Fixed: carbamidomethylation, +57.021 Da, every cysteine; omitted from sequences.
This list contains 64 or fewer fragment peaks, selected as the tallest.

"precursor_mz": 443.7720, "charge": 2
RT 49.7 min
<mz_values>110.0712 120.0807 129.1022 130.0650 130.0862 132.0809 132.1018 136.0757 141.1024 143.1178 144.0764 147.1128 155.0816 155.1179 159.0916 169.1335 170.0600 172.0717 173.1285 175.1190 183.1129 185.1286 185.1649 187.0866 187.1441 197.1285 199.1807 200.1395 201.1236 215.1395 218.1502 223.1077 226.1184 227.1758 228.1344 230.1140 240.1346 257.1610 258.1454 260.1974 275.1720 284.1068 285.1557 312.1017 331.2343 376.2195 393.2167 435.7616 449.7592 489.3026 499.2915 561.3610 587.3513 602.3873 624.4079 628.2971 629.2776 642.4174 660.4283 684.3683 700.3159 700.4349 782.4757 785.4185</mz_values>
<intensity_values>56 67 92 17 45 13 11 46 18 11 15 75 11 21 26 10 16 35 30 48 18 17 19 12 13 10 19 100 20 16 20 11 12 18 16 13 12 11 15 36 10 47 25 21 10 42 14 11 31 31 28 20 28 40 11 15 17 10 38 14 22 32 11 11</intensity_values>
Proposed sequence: NGLLITQK (confident)
Error: +1.2 ppm
Explained intensity: 27%
Cleavages seen: 6 of 7
Stretches of unproven order: N1-G2
Ions assigned: 129.1022 y1-H2O, 130.0862 y1-NH3, 144.0764 a2, 147.1128 y1, 172.0717 b2, 257.1610 a3, 258.1454 y2-NH3, 275.1720 y2, 285.1557 b3, 376.2195 y3, 489.3026 y4, 602.3873 y5

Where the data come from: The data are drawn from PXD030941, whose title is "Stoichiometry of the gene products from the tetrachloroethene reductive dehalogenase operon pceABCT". This sample is of Dehalobacter restrictus origin. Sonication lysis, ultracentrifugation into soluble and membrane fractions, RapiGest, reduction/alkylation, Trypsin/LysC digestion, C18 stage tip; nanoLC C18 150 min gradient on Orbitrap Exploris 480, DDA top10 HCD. Protease for the digest: trypsin. The instrument in this experiment was Orbitrap Exploris 480; ions were fragmented by HCD.